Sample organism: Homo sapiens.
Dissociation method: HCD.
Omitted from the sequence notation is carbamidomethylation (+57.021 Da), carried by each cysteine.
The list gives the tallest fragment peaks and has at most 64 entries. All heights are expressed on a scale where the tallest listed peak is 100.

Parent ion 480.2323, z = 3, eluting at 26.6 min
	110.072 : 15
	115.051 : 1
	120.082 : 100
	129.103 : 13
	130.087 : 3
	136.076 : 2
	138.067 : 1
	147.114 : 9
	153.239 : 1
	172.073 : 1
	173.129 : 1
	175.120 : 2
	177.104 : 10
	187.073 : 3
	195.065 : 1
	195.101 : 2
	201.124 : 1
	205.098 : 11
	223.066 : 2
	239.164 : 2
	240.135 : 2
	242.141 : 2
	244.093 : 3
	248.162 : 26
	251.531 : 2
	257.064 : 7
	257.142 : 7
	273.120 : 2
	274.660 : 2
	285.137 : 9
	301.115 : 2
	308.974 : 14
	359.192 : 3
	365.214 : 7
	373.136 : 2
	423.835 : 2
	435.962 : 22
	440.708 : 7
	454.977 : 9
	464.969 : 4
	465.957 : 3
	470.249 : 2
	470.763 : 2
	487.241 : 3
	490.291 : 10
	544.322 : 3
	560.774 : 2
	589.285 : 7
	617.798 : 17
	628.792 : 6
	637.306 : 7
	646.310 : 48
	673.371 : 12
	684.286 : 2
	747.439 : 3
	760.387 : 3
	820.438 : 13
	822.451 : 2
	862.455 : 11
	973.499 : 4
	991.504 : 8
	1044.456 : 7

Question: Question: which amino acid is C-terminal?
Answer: Lysine [K].

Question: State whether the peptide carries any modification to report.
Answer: No, none to report.

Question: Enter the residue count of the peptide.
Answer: Length: 13 residues.

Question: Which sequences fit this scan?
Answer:
- FGGGEEDEKLETK - very high

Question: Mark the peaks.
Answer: GG internal 115.051, imm(F) 120.082, y1-H2O 129.103, y1-NH3 130.087, y1 147.114, GGG internal 172.073, a2 177.104, GE internal 187.073, b2 205.098, GGE internal 244.093, y2 248.162, GGGE internal 301.115, y3-H2O 359.192, y6-H2O++ 365.214, GGEE internal 373.136, y8-H2O++ 487.241, y4 490.291, y9++ 560.774, y10++ 589.285, y11++ 617.798, y12-H2O++ 637.306, y12++ 646.310, y6 747.439, y7 862.455, y8-H2O 973.499, y8 991.504, b10-H2O 1044.456

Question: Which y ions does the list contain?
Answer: y1, y2, y4, y6, y7, y8, y9, y10, y11 and y12.